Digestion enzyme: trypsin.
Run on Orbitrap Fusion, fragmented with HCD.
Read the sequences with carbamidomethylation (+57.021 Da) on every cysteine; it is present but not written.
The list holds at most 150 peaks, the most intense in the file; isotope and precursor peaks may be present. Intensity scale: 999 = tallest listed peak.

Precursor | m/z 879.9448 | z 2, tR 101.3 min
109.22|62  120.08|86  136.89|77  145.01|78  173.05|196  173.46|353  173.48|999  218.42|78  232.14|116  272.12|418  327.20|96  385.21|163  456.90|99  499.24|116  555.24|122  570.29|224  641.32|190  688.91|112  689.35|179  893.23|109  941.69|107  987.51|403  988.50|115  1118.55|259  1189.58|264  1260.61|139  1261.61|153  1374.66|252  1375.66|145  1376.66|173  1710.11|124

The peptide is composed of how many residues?
It contains 17 residues.

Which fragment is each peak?
232.14	y2
689.35	y7
987.51	y10
1118.55	y11
1189.58	y12
1260.61	y13
1374.66	y14
173.05	b1
272.12	b2
385.21	b3
499.24	b4
570.29	b5
641.32	b6
327.20	int VIN
1261.61	y13 isotope
1375.66	y14 isotope
1376.66	y14 2nd isotope

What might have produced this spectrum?
[+43.0058]-EVINAAMAQVSAVAEGR
Confidence: fairly high
Alternative assignments: none